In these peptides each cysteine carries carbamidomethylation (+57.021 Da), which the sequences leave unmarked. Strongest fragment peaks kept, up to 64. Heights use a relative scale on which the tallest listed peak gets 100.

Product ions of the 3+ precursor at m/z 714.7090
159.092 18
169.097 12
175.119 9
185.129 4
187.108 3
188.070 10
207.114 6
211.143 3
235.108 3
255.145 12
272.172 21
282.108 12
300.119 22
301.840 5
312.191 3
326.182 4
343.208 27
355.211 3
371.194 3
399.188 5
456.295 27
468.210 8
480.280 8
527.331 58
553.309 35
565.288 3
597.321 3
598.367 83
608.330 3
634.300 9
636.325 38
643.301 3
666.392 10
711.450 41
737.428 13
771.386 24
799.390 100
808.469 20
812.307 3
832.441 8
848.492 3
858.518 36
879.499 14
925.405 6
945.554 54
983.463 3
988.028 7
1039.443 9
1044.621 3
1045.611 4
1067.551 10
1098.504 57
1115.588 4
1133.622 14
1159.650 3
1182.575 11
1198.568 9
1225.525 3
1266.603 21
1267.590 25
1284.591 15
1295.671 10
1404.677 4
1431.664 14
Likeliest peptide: RNFFAYPSDVSFLAAIAPR (secure)
PTMs: none
Elemental formula: C101H148N26O26
Bonds covered: 14 of 18
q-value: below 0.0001
Protein's organism: Sordaria macrospora
Order not fixed by the main ion series: R1-F4, P7-S8
Annotated peaks: 175.119 -> y1+, 272.172 -> y2+, 343.208 -> y3+, 456.295 -> y4+, 527.331 -> y5+, 598.367 -> y6+, 711.450 -> y7+, 858.518 -> y8+, 945.554 -> y9+, 1044.621 -> y10+, 1159.650 -> y11+, 565.288 -> b4+, 636.325 -> b5+, 799.390 -> b6+, 983.463 -> b8+, 1098.504 -> b9+, 1284.591 -> b11+, 1431.664 -> b12+, 255.145 -> y2-NH3+, 326.182 -> y3-NH3+, 1266.603 -> b11-H2O+, 1267.590 -> b11-NH3+, 608.330 -> a5+, 185.129 -> internal LA, 187.108 -> internal VS, 207.114 -> internal AY-CO, 235.108 -> internal AY, 282.108 -> internal PSD-H2O, 300.119 -> internal PSD, 399.188 -> internal PSDV
Likely co-fragmented peptide: APPLTPASILDGMAAALPTHAK (3+), giving 169.097 -> b2+, 355.211 -> y3+, 480.280 -> b5+, 553.309 -> y5+, 666.392 -> y6+, 737.428 -> y7+, 808.469 -> y8+, 848.492 -> b9+, 879.499 -> y9+, 1133.622 -> b12+, 1295.671 -> y13+

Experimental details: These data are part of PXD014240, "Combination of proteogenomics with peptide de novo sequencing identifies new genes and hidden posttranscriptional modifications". The specimen is from Sordaria macrospora. Sample details: strain: R19027 (wild type); genotype: wild type; genome: PRJNA391581; material: mycelium; time: 7 days; medium: BMM liquid medium; method: trypsin digestion, pH 8. Enzymatic digestion was performed using trypsin.